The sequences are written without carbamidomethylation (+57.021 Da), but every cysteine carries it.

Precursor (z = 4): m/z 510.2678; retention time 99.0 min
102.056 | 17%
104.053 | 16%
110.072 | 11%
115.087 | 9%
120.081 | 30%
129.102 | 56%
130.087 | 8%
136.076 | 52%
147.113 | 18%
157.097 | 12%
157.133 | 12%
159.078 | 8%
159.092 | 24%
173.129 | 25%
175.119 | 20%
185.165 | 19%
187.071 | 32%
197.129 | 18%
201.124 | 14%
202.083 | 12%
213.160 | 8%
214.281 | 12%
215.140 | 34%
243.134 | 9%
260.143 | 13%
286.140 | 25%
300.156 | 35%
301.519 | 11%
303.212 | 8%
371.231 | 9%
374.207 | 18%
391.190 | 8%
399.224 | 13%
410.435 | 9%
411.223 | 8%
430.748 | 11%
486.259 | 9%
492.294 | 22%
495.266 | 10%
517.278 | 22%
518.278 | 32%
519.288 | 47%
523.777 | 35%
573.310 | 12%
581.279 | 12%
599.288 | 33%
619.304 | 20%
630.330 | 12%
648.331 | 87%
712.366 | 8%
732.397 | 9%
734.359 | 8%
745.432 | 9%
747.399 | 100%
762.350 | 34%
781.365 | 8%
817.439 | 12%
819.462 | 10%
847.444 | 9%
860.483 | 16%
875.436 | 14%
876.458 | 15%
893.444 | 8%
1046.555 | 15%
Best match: ELMKDYLVGEIVESERK
ID confidence: confident
Modifications: none | Formula: C89H148N22O30S | Monoisotopic mass: 2037.0452 Da | Mass error: -1.5 ppm | Matched intensity: 66% | Bond coverage: 10 of 16 | Protein: Cytochrome b5 (DPMN_174108, A0A9D4IHK1) | Residues: 69-85 | Observed mass: 2037.042 Da
Labelled peaks: 747.399 -> y(6), 648.331 -> y(5), 129.102 -> y(1)-18, 136.076 -> imm(Y), 519.288 -> y(4), 523.777 -> y(9)(2+), 300.156 -> internal GEI, 215.140 -> a(2), 762.350 -> b(6)-18, 599.288 -> b(5)-18, 187.071 -> internal GE, 286.140 -> internal VGE, 185.165 -> internal LV-28, 374.207 -> y(6)(2+), 147.113 -> y(1), 102.056 -> a(1), 860.483 -> y(7), 104.053 -> imm(M), 1046.555 -> y(9), 875.436 -> b(7)-18, 260.143 -> internal MK, 399.224 -> internal LVGE, 573.310 -> y(10)(2+), 581.279 -> b(10)-17(2+), 157.097 -> internal VG, 430.748 -> y(7)(2+), 495.266 -> y(8)(2+), 486.259 -> y(8)-18(2+), 243.134 -> b(2), 159.078 -> internal GE-28, 893.444 -> b(7), 303.212 -> y(2), 130.087 -> y(1)-17, 213.160 -> internal LV

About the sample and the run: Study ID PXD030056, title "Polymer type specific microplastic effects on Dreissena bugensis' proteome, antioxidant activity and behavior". Source species: Dreissena rostriformis bugensis. Experimental condition: material: digestive gland. The proteins underwent trypsin digestion. Source instrument: Q Exactive HF-X.